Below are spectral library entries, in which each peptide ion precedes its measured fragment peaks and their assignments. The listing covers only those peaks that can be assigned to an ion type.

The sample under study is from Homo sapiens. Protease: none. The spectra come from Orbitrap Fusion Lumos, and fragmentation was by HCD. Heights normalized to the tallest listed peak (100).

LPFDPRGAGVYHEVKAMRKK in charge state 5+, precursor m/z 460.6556
• 110.071;32 = immonium H
• 120.081;29 = immonium F
• 129.102;53 = y1-H2O
• 130.086;5 = y1-NH3
• 136.076;34 = immonium Y
• 147.113;6 = y1
• 183.149;10 = a2
• 211.144;7 = b2
• 360.155;100 = PFD internal
• 376.221;7 = y9^3+
• 430.576;5 = y10^3+
• 430.780;7 = y7^2+
• 439.241;16 = PRGAG internal
• 473.240;35 = b4
• 486.294;8 = y8-H2O^2+
• 495.300;10 = y8^2+
• 538.309;29 = PRGAGV internal
• 554.823;6 = y9-H2O^2+
• 562.350;9 = y4
• 563.830;25 = y9^2+
• 609.677;68 = y16^3+
• 633.388;21 = y5
• 645.361;10 = y10^2+
• 761.482;14 = y6
• 860.551;14 = y7
• 989.592;7 = y8
Match confidence: 0.99

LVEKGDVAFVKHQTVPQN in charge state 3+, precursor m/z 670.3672
• 110.071;23 = immonium H
• 120.081;15 = immonium F
• 133.061;26 = y1
• 185.165;36 = a2
• 198.124;13 = PQ-CO internal
• 213.160;22 = b2
• 226.119;69 = PQ internal
• 243.109;11 = y2-H2O
• 244.093;9 = y2-NH3
• 261.119;11 = y2
• 266.125;6 = HQ internal
• 341.145;54 = y3-NH3
• 342.202;7 = b3
• 358.172;100 = y3
• 642.346;10 = b6
• 653.369;6 = b12-H2O^2+
• 741.415;11 = b7
• 776.926;11 = b14^2+
• 777.428;12 = b14^2+ M+1
• 812.459;23 = b8
• 817.459;20 = b15-H2O^2+
• 817.958;24 = b15-H2O^2+ M+1
• 826.463;49 = b15^2+
• 826.964;54 = b15^2+ M+1
• 959.521;6 = b9
• 1058.587;7 = b10
Match confidence: 0.99

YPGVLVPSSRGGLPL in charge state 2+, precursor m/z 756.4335
• 129.102;25 = GV-CO internal
• 136.076;25 = immonium Y
• 155.082;8 = PG internal
• 157.097;2 = GV internal
• 169.134;3 = VP-CO internal
• 197.129;3 = VP internal
• 229.154;14 = y2
• 233.128;7 = a2
• 254.150;18 = PGV internal
• 261.123;5 = b2
• 318.145;14 = b3
• 367.234;17 = PGVL internal
• 389.218;15 = a4
• 417.213;11 = b4
• 466.302;12 = PGVLV internal
• 502.302;8 = a5
• 530.298;10 = b5
• 601.372;9 = a6
• 629.366;10 = b6
• 674.902;3 = y14^2+
• 786.448;3 = y8
• 866.482;2 = y9-NH3
• 883.501;100 = y9
• 982.570;26 = y10
• 1095.654;33 = y11
• 1194.723;3 = y12
• 1251.745;11 = y13
• 1255.719;3 = a13
• 1283.711;5 = b13
Match confidence: 0.99